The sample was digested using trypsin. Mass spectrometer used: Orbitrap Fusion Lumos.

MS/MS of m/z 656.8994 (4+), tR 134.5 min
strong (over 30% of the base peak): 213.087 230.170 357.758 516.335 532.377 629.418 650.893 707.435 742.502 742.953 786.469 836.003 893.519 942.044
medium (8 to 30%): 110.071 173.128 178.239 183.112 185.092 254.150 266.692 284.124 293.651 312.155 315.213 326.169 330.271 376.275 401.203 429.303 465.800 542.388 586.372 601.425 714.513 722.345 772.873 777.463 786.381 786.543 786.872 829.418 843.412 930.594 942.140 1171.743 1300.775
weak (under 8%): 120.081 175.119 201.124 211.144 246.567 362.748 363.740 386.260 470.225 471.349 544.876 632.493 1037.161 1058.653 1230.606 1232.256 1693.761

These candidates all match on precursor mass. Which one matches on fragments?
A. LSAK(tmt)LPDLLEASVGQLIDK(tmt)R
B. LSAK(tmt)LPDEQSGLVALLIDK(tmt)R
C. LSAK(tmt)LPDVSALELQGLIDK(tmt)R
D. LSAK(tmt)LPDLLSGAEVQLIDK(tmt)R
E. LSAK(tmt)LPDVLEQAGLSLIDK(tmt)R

C fits best.

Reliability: very high
Fragment annotation: y15^2 at 942.044 | y12^2 at 786.469 | b4 at 629.418 | int(SAK(tmt)) at 516.335 | y13^2 at 836.003 | y2 at 532.377 | y10^2 at 707.435 | tag ion at 230.170 | int(PD) at 213.087 | y14^2 at 893.519 | b5 at 742.502 | y11^2 at 742.953 | y9^2 at 650.893 | int(AK(tmt)) at 429.303 | int(PDV) at 312.155 | y8^2 at 586.372 | y2^2 at 266.692 | b4^2 at 315.213 | y6 at 930.594 | y8 at 1171.743 | b3-H2O at 254.150 | y9 at 1300.775 | a4 at 601.425 | int(PD-CO) at 185.092 | b2-H2O at 183.112 | y12-H2O^2 at 777.463 | int(SALE) at 401.203 | int(AK(tmt)L) at 542.388 | a2 at 173.128 | y6^2 at 465.800 | int(LPD) at 326.169 | y7 at 1058.653 | int(K(tmt)L) at 471.349 | int(LP) at 211.144 | int(PDVSA) at 470.225 | b2 at 201.124 | b5-H2O^2 at 362.748 | y1 at 175.119